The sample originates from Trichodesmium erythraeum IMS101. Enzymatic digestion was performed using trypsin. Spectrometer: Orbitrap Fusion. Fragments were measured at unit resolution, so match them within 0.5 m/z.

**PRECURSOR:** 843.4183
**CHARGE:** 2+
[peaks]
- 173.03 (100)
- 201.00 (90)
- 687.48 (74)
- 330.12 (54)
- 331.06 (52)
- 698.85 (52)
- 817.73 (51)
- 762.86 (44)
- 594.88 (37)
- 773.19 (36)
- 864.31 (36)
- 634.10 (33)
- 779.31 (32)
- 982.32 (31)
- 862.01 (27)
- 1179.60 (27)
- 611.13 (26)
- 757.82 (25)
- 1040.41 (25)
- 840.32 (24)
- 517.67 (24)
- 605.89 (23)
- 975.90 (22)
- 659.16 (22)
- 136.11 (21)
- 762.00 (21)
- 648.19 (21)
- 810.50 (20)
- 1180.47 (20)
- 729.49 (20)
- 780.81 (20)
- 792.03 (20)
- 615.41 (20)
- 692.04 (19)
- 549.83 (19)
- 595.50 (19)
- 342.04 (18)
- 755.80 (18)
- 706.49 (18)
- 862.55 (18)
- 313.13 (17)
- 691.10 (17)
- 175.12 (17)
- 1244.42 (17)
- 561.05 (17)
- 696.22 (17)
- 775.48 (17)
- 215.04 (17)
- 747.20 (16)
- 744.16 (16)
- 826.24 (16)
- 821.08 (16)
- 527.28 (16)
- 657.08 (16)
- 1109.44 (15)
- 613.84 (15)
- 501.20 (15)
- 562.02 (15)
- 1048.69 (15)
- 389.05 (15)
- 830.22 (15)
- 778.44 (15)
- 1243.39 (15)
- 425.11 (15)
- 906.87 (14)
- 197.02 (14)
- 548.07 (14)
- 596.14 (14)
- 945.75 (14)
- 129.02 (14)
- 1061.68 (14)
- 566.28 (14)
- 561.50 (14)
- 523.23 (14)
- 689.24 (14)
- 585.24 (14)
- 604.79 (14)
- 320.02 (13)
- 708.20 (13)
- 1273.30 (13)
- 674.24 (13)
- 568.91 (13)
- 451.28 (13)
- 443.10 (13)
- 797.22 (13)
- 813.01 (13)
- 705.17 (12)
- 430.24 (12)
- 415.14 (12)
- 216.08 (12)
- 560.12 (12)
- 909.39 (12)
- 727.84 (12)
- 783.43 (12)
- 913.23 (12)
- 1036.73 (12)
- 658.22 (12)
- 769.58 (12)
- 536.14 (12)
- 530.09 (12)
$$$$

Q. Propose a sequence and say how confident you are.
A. TVEISSYEEM(ox)AVAIK [99%]

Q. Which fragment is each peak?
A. y1-H2O 129.02, immonium Y 136.11, a2 173.03, b2 201.00, b3 330.12, a4 415.14, b4-H2O 425.11, y4 430.24, b4 443.10, y5 501.20, b5 530.09, y6 648.19, b8 909.39, y11 1243.39

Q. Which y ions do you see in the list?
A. y4, y5, y6 and y11.

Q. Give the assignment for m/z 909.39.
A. Assignment for m/z 909.39: b8, i.e. the first 8 residues (TVEISSYE), charge 1+.